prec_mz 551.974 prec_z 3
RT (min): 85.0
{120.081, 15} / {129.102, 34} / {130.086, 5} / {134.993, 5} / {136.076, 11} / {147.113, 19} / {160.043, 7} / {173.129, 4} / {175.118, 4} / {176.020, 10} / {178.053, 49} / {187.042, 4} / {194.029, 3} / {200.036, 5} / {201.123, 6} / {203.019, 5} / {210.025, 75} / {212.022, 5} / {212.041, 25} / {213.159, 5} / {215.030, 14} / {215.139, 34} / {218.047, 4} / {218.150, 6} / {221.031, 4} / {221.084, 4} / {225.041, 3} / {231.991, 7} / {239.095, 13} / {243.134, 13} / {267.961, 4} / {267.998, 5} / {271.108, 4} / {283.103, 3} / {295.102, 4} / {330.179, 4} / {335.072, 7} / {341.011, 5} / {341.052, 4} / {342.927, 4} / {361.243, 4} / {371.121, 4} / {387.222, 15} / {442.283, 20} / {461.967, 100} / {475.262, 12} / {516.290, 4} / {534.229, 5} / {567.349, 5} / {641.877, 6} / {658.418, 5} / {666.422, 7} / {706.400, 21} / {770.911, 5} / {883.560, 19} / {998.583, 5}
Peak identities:
129.102  y1-H2O
215.139  a2
706.400  y13++
442.283  y8++
883.560  y8
147.113  y1
243.134  b2
666.422  PKEVIV internal
201.123  y2-NH3
641.877  y12++
218.150  y2
770.911  y14++
567.349  PKEVI internal
998.583  y9
658.418  y6
130.086  y1-NH3
Best hit: LEEGNLDPKEVIVAK (confident, 99%)
Molecular formula: C73H124N18O25 | Share of listed intensity explained: 31% | Bond coverage: 8 of 14

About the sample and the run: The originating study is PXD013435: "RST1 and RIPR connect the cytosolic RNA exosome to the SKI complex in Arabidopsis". Sample from Arabidopsis thaliana. Conditions of this sample: strain: Col-0; material: flower buds. Digestion of the proteins employed trypsin. Note that the instrument was Q Exactive.